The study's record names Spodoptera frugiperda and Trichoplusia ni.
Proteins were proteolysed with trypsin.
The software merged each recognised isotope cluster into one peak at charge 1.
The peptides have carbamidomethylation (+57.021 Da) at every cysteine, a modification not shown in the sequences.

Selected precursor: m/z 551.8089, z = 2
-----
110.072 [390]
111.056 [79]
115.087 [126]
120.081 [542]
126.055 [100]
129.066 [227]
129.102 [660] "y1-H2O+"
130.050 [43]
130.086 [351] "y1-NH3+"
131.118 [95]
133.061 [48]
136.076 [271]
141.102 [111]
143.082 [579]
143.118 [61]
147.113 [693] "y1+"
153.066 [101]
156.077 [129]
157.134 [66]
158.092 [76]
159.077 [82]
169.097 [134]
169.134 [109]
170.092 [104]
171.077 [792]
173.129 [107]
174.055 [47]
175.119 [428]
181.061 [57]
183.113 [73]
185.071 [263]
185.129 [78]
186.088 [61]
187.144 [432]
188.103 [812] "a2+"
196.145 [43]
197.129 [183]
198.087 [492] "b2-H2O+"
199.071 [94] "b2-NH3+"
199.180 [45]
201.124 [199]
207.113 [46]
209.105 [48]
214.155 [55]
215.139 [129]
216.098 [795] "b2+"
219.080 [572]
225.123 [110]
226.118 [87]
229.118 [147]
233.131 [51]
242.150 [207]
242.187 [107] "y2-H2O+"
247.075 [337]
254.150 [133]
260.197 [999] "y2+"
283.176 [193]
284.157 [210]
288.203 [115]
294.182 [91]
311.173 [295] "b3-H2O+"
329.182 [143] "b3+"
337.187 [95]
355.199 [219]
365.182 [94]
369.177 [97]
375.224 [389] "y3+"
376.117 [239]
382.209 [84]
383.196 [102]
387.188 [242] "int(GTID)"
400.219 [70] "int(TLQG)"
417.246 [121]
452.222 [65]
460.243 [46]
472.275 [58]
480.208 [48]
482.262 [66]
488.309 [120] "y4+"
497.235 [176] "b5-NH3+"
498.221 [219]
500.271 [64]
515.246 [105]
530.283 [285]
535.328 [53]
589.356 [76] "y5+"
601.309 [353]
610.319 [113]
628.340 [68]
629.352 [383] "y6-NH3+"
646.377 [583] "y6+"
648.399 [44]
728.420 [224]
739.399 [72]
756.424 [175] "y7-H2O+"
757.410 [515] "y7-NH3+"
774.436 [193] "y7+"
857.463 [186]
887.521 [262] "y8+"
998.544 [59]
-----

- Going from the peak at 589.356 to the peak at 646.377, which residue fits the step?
  Subtraction gives 57.021, which matches the residue mass of glycine (G) (57.021).

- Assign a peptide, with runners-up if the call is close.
  1. NTLQGTIDLK (prob. 99%)

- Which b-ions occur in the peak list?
  b2 and b3.

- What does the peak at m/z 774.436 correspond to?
  Ion: y7+. m/z: 774.436. Corresponds to the last 7 residues (QGTIDLK), charge 1+.